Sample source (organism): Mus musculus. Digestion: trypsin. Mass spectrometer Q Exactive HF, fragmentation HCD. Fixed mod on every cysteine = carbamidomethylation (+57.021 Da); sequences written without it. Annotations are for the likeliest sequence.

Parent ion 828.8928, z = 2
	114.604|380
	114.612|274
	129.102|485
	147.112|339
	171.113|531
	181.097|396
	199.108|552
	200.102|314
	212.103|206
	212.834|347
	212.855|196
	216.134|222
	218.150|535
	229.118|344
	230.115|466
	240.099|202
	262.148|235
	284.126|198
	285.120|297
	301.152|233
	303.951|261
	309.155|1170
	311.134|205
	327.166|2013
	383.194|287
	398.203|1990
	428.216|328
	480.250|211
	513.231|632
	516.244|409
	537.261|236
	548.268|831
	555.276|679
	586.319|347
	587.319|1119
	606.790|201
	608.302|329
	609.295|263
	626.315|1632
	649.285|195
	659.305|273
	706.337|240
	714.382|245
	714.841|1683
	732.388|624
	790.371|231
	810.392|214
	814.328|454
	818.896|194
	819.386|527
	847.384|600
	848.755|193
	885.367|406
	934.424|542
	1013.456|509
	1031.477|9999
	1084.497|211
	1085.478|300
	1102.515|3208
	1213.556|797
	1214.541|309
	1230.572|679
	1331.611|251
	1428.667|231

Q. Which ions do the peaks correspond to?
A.
y1-H2O: 129.102
y1: 147.112
int. PT-CO: 171.113
int. PT-H2O: 181.097
int. PT: 199.108
int. QA: 200.102
int. TQ-H2O: 212.103
y2: 218.150
b2: 229.118
int. TQ: 230.115
int. TQA: 301.152
int. PTQ-H2O: 309.155
int. PTQ: 327.166
int. PTQA: 398.203
y11^2: 516.244
b5-H2O: 537.261
y6: 548.268
b5: 555.276
y13-H2O^2: 606.790
b6-H2O: 608.302
b6-NH3: 609.295
b6: 626.315
y7-NH3: 659.305
b7-NH3: 706.337
y15^2: 714.841
y8: 790.371
b8: 810.392
y9: 847.384
y10: 934.424
y11-H2O: 1013.456
y11: 1031.477
y12-H2O: 1084.497
y12-NH3: 1085.478
y12: 1102.515
y13-NH3: 1213.556
y13: 1230.572
y14: 1331.611
y15: 1428.667

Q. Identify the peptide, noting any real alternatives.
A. LDPTQAPSGNQGSGEAK
P(correct): 0.99

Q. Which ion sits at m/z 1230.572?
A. m/z 1230.572 represents y13, namely the last 13 residues (QAPSGNQGSGEAK), charge 1+.

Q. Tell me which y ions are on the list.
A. y1, y2, y6, y8, y9, y10, y11, y12, y13, y14 and y15.

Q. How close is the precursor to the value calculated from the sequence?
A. Compared with the calculated m/z (828.8948), the error amounts to -2.4 ppm.

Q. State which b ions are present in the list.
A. b2, b5, b6 and b8.